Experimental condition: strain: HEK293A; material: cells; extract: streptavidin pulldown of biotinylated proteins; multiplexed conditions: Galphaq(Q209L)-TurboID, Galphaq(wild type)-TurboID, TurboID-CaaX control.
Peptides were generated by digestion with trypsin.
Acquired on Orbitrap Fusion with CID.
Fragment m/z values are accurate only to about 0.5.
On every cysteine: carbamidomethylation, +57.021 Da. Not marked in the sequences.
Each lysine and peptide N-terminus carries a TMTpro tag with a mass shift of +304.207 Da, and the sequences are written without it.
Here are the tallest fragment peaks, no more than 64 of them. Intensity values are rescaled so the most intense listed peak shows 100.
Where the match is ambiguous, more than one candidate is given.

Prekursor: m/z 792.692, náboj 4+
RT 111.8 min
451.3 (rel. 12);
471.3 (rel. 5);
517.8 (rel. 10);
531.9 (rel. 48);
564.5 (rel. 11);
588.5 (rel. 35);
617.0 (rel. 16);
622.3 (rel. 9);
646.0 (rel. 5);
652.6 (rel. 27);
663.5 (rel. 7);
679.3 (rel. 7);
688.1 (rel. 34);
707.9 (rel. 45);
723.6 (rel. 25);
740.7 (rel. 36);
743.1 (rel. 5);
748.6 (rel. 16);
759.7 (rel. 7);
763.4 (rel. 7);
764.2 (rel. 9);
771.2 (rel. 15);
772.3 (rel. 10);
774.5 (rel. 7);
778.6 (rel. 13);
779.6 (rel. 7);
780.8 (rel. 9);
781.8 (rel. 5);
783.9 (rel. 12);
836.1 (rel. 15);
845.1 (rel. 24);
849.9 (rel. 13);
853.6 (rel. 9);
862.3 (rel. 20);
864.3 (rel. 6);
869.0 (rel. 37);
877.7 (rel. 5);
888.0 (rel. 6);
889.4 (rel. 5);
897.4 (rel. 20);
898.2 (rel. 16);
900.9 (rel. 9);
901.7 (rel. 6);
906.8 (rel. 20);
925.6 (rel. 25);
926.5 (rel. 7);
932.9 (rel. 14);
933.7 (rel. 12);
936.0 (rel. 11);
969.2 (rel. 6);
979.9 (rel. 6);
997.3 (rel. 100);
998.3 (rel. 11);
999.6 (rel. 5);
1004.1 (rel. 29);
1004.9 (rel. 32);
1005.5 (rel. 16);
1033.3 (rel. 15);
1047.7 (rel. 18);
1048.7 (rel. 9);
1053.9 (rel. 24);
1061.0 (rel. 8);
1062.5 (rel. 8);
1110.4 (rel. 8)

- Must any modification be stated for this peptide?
  No.

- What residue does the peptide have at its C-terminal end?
  Lysine [K].

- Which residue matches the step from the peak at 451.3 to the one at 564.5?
  Taking the difference yields 113.2, in agreement with leucine or isoleucine (L/I), residue mass 113.1.

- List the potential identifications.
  {"SDDGVFHIGAAAQDKPSAEVLK": 0.99}

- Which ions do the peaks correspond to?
  m/z 997.3: y14(2+)
m/z 531.9: b7(2+)
m/z 707.9: b15(3+)
m/z 869.0: b20(3+)
m/z 740.7: y8(2+)
m/z 588.5: b8(2+)
m/z 688.1: b11(2+)
m/z 652.6: b10(2+)
m/z 925.6: b6
m/z 723.6: b12(2+)
m/z 1053.9: y15(2+)
m/z 845.1: b14(2+)
m/z 897.4: y11(2+) or a6
m/z 1047.7: y7
m/z 748.6: y16(3+)
m/z 617.0: b9(2+)
m/z 836.1: b14-H2O(2+) or b19(3+)
m/z 932.9: y12(2+)
m/z 778.6: b13-H2O(2+) or b5
m/z 451.3: y1
m/z 564.5: y2
m/z 1048.7: y7+i
m/z 622.3: b3
m/z 1062.5: b7
m/z 1061.0: b15(2+)
m/z 663.5: y3
m/z 774.5: y4-H2O
m/z 926.5: b6+i
m/z 679.3: b4

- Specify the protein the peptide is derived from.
  Bridge-like lipid transfer protein family member 3A (BLTP3A, Q6BDS2), residues 1355 to 1376.

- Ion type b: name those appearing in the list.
  b3, b4, b6, b7, b8, b9, b10, b11, b12, b14, b15 and b20.

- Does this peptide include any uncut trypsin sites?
  Zero.

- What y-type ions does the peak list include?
  y1, y2, y3, y7, y8, y12, y14, y15 and y16.